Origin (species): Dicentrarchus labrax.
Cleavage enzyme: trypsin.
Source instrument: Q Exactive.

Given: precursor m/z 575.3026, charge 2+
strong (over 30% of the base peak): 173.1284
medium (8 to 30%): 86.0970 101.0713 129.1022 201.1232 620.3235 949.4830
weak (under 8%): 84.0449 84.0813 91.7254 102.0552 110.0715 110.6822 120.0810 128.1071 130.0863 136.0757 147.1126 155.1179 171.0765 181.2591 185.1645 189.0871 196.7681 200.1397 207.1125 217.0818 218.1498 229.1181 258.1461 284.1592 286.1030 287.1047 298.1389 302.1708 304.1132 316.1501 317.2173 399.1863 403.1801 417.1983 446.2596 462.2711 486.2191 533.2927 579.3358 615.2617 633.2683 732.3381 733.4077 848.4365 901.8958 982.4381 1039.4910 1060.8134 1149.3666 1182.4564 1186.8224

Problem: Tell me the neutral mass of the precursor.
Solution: In daltons, 1148.591, from (m/z − 1.00728) × 2.

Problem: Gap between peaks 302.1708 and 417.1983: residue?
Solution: The difference is 115.0275, which corresponds to aspartate (D), residue mass 115.0269.

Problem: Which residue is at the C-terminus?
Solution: Lysine [K].

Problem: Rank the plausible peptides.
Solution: TVTDISSEVAK
How sure: 99%

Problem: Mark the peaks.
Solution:
147.1126 → y1
218.1498 → y2
317.2173 → y3
446.2596 → y4
533.2927 → y5
620.3235 → y6
733.4077 → y7
848.4365 → y8
949.4830 → y9
201.1232 → b2
302.1708 → b3
417.1983 → b4
129.1022 → y1-H2O
130.0863 → y1-NH3
200.1397 → y2-H2O
258.1461 → y5-H2O 2+
284.1592 → b3-H2O
399.1863 → b4-H2O
173.1284 → a2
189.0871 → int. TD-CO
217.0818 → int. TD
229.1181 → int. DI
286.1030 → int. SSE-H2O
298.1389 → int. VTD-H2O
304.1132 → int. SSE
316.1501 → int. VTD
403.1801 → int. DISS
84.0449 → imm(E-H2O)
84.0813 → imm(K-NH3)
86.0970 → imm(L/I)
102.0552 → imm(E)